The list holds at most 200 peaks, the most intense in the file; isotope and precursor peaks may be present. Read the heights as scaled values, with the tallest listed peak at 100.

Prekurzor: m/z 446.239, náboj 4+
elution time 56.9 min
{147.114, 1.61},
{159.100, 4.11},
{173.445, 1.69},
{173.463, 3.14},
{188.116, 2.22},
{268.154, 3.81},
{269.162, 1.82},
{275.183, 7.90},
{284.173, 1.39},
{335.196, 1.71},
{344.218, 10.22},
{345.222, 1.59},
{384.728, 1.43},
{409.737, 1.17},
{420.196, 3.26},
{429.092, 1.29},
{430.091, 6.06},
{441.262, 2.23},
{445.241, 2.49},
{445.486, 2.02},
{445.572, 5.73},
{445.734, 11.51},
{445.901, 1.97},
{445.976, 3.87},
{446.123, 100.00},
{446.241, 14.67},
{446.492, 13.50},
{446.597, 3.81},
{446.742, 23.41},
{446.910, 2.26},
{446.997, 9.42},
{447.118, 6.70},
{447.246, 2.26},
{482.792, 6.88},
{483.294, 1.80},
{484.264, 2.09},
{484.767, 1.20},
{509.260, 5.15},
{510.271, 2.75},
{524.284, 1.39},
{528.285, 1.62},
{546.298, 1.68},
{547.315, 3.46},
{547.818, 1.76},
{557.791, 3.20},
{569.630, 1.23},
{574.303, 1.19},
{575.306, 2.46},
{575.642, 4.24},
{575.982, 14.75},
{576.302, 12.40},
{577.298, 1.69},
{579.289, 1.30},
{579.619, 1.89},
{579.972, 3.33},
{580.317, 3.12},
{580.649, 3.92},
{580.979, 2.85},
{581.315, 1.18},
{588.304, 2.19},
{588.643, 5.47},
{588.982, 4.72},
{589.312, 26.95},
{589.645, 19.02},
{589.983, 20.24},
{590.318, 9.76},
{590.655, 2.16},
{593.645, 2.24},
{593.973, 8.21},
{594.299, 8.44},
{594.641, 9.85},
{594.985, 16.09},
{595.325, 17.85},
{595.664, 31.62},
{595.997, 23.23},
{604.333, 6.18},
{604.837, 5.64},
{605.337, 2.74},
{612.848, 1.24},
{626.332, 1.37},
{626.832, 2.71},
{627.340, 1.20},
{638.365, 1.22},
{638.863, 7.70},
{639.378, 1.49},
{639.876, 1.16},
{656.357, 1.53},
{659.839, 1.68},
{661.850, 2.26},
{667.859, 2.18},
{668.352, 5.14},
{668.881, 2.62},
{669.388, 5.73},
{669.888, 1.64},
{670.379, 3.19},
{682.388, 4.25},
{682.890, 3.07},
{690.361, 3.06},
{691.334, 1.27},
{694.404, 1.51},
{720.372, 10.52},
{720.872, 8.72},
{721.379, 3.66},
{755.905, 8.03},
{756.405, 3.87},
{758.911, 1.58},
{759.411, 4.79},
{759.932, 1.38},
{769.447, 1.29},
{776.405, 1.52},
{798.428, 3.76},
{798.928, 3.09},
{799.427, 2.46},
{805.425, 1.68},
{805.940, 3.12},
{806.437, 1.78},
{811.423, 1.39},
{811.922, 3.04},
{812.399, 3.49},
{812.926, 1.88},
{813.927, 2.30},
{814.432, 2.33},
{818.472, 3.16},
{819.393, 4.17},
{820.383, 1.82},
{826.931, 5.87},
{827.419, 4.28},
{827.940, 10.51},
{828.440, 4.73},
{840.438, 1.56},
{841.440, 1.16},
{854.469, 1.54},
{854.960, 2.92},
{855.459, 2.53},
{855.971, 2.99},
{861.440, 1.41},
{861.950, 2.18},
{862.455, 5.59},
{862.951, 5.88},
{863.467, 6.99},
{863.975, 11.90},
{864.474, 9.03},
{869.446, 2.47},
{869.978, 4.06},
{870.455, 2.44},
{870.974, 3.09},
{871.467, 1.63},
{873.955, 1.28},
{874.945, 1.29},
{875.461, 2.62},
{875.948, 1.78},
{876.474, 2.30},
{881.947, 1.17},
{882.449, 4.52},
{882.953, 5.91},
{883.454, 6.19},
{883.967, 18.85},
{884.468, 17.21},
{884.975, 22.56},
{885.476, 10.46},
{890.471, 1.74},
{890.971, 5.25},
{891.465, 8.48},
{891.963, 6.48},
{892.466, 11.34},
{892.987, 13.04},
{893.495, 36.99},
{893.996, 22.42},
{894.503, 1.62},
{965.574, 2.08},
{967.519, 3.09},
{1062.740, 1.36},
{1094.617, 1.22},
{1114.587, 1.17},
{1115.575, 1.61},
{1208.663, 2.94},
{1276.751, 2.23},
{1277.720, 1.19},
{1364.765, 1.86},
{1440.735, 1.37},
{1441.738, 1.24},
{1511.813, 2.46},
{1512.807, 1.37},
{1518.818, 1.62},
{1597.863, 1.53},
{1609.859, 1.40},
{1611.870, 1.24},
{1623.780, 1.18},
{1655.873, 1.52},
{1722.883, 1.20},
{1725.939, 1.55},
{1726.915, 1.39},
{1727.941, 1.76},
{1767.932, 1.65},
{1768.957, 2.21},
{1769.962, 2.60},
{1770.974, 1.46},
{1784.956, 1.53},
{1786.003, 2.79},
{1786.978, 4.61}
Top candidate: ELC[Carbamidomethyl]RNEVPVVPERGK
Chance of being right: 0.99
Modified residues: carbamidomethylation on C3; Formula: C75H128N24O24S; Monoisotopic mass: 1780.9254 Da; Backbone bonds with an ion: 10 of 14; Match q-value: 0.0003; Protein match: Alpha-2-macroglobulin-P (A2m, Q6GQT1); Location: 881-895; Precursor neutral mass: 1780.927 Da
Matched peaks: 147.114 is y1, 188.116 is z2, 335.196 is z6 2+, 344.218 is z3, 345.222 is z3 13C, 384.728 is z7 2+, 420.196 is c3, 446.241 is precursor 4+, 446.492 is precursor 4+ 13C, 446.742 is precursor 4+ 13C2, 482.792 is z9 2+, 483.294 is z9 2+ 13C, 546.298 is z14 3+, 547.315 is z10 2+, 547.818 is z10 2+ 13C, 557.791 is c9 2+, 604.333 is z11 2+, 604.837 is z11 2+ 13C, 605.337 is z11 2+ 13C2, 669.388 is z6, 682.388 is z12 2+, 682.890 is z12 2+ 13C, 720.372 is c12 2+, 720.872 is c12 2+ 13C, 721.379 is c12 2+ 13C2, 798.428 is c13 2+, 798.928 is c13 2+ 13C, 799.427 is c13 2+ 13C2, 819.393 is c6, 826.931 is c14 2+, 1114.587 is c9, 1208.663 is z11+H, 1364.765 is z12+H

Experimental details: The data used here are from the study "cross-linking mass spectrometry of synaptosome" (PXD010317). Sample species: Mus musculus. Cross-linking mass spectrometry with the MS-cleavable cross-linker DSSO was used to map protein-protein interactions and complex architecture in synaptosome and microsome fractions from mouse hippocampus and cerebellum. Each preparation was fractionated by strong cation exchange and the later, higher-charged fractions were analysed by LC-MS. Sample conditions: run type: fraction series; strain: C57BL/6; material: cerebellum; extract: synaptosome fraction; treatment: DSSO cross-linking; fraction: SCX fraction 19. Proteins were subjected to digestion with trypsin. Instrument: LTQ Orbitrap Elite; fragmentation: ETD.